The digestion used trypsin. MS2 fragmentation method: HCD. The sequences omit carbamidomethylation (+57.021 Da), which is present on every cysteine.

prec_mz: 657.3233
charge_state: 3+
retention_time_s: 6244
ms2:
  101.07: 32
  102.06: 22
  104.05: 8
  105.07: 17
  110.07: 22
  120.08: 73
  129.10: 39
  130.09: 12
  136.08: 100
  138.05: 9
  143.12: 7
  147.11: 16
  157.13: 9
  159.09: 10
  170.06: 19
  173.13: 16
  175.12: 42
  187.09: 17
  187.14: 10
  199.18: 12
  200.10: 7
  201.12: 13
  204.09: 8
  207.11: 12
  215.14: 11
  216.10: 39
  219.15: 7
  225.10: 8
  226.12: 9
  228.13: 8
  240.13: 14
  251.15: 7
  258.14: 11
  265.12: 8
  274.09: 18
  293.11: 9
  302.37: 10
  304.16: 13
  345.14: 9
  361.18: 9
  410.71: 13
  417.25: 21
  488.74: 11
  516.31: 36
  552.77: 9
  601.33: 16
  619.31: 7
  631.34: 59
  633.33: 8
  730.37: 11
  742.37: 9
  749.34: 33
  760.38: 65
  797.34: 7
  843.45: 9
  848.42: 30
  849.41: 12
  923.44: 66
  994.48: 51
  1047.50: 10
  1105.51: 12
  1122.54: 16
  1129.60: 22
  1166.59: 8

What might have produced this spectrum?
SQEKEFVQAYEDVLER
Estimated probability: 0.99
Could also be: none close

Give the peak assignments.
y1 at 175.12, y2 at 304.16, y3 at 417.25, y4 at 516.31, y5 at 631.34, y6 at 760.38, y7 at 923.44, y8 at 994.48, y9 at 1122.54, b2 at 216.10, b3 at 345.14, b6 at 749.34, b7 at 848.42, b8++ at 488.74, b9 at 1047.50, y6-H2O at 742.37, y9-NH3 at 1105.51, y9-H2O++ at 552.77, internal QA at 200.10, internal VQ at 228.13, internal EK-H2O at 240.13, internal EK at 258.14, internal YE-CO at 265.12, internal YE at 293.11, Q immonium at 101.07, E immonium at 102.06, F immonium at 120.08, Y immonium at 136.08, b7 13C at 849.41

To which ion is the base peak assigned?
m/z 136.08 = Y immonium; the immonium ion of tyrosine.

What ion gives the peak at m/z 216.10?
m/z: 216.10 | Ion: b2 | Description: the first 2 residues (SQ), charge 1+

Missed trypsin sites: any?
1 skipped, after K4.

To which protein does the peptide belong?
Microtubule-actin crosslinking factor 1 (Macf1, A0A8I6AAP8, Rattus norvegicus), residues 14 to 29.